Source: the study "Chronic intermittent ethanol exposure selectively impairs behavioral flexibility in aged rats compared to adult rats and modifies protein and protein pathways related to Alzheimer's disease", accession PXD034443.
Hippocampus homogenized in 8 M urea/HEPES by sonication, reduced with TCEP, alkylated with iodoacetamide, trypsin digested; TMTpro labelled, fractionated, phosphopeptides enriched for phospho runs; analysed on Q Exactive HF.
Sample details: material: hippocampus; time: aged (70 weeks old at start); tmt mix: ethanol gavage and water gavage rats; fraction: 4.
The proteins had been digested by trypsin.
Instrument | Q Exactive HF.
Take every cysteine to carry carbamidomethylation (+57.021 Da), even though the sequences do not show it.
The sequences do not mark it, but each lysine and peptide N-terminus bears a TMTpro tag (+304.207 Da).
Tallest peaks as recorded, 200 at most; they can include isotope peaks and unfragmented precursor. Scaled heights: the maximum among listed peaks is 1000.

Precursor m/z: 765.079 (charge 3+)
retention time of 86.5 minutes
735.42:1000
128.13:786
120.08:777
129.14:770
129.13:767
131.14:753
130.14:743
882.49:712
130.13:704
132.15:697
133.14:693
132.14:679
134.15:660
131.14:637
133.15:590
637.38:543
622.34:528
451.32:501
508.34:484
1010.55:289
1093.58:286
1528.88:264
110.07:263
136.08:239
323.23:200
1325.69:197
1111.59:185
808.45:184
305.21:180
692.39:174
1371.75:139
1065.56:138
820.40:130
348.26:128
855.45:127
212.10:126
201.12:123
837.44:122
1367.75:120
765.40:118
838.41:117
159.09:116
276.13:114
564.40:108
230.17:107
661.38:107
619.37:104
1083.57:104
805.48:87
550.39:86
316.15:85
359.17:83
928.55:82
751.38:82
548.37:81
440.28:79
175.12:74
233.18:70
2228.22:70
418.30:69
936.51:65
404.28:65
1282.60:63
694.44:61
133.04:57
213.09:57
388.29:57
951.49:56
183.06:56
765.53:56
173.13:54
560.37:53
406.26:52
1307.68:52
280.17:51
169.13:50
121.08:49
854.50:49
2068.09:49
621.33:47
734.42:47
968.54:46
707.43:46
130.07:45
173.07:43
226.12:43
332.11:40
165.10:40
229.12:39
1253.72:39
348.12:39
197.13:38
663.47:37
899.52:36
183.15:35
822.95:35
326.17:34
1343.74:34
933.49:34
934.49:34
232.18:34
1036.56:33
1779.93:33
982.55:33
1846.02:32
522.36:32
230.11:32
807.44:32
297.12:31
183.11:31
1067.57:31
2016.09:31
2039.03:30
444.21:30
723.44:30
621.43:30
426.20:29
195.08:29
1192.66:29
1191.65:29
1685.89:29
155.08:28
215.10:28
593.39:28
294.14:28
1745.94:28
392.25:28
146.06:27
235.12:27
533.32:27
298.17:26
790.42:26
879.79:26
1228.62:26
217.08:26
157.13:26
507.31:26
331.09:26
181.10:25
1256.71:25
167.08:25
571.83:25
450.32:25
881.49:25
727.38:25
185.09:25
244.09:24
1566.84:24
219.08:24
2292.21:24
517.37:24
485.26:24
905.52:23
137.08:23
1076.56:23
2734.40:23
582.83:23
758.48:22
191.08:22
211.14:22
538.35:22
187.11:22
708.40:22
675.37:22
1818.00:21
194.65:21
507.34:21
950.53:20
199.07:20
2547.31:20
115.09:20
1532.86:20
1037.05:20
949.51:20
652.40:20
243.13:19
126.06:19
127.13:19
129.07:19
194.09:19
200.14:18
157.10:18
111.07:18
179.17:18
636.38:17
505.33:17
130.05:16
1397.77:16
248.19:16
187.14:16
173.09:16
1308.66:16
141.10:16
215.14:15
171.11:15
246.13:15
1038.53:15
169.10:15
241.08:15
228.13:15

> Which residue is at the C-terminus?
Lysine (K)

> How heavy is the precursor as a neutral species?
2292.215 Da, the result of (m/z minus 1.00728) times 3.

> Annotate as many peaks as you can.
  451.32 y1 +K
  508.34 y2 +G
  637.38 y3 +E
  855.45 y4 +W[Dioxidation]
  968.54 y5 +L
  1083.57 y6 +D
  406.26 b1 +T
  507.31 b2 +T
  622.34 b3 +D
  735.42 b4 +I
  882.49 b5 +F
  1010.55 b6 +Q
  1111.59 b7 +T
  1325.69 b9 +VD
  619.37 y3-H2O
  837.44 y4-H2O
  950.53 y5-H2O
  1065.56 y6-H2O
  1093.58 b7-H2O
  1192.66 b8-H2O
  1307.68 b9-H2O
  1308.66 b9-NH3
  707.43 a4
  854.50 a5
  982.55 a6
  173.13 internal-TV-CO
  183.11 internal-TV-H2O
  187.11 internal-VD-CO
  199.07 internal-TD-H2O
  201.12 internal-TV
  212.10 internal-QT-H2O
  215.10 internal-VD
  217.08 internal-TD
  229.12 internal-DI
  230.11 internal-QT
  276.13 internal-FQ
  316.15 internal-TVD
  348.12 internal-W[Dioxidation]E
  444.21 internal-QTVD
  120.08 F immonium
  159.09 W immonium
  305.21 tag ion
  127.13 tag reporter
  128.13 tag reporter
  129.13 tag reporter
  129.14 tag reporter
  130.13 tag reporter
  130.14 tag reporter
  131.14 tag reporter
  131.14 tag reporter
  132.14 tag reporter
  132.15 tag reporter
  133.14 tag reporter
  133.15 tag reporter
  134.15 tag reporter
  121.08 F immonium iso1

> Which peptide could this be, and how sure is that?
TTDIFQTVDLW[Dioxidation]EGK (confidence 90%)

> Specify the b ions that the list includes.
b1, b2, b3, b4, b5, b6, b7 and b9.

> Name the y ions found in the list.
y1, y2, y3, y4, y5 and y6.

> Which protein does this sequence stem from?
Transgelin-2 (Tagln2, Q5XFX0), residues 107 to 120 (other genes whose proteins hold it: 1).

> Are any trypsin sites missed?
Missed cleavages: none.